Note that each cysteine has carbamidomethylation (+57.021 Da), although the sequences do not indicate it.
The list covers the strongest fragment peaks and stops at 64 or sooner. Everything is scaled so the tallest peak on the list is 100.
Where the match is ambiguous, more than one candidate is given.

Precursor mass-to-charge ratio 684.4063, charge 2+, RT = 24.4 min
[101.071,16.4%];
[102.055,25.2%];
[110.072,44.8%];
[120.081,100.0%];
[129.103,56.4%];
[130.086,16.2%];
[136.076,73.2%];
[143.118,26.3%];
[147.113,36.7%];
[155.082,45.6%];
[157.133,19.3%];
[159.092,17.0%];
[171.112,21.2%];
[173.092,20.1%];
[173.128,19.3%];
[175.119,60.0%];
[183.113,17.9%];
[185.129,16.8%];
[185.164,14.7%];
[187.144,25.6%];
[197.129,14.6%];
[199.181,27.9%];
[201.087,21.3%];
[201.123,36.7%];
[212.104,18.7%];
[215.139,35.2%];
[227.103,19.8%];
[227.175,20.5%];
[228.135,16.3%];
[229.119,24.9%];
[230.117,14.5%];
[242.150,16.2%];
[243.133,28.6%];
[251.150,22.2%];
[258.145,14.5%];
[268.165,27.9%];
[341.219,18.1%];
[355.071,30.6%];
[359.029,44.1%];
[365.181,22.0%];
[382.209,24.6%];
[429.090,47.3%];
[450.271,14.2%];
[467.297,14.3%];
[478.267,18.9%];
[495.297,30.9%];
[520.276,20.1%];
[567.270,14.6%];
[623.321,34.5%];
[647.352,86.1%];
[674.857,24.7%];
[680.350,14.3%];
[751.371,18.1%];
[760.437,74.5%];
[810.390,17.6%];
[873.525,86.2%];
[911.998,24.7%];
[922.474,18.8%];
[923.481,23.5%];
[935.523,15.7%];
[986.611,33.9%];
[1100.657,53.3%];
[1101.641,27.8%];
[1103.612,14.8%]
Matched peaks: 175.12 = y1; 647.35 = y5; 760.44 = y6; 873.53 = y7; 986.61 = y8; 1100.66 = y9; 155.08 = b2; 268.17 = b3; 382.21 = b4; 495.30 = b5; 365.18 = b4-NH3; 478.27 = b5-NH3; 467.30 = a5; 341.22 = internal LNL; 120.08 = imm(F)
Candidate: PGLNLIIPFIDR (0.99)
Formula: C65H106N16O16
Precursor mass error: +0.6 ppm
Share of listed intensity explained: 37%
Species: Vibrio cholerae
Residues whose order the peaks leave open: P1-G2, P8-D11

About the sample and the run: Taxonomy: Vibrio cholerae O1 biovar El Tor str. N16961. Sample conditions: strain: N16961; material: membrane fraction; fraction: gel band 10. Digestion: trypsin. Spectra were acquired on Orbitrap Fusion Lumos.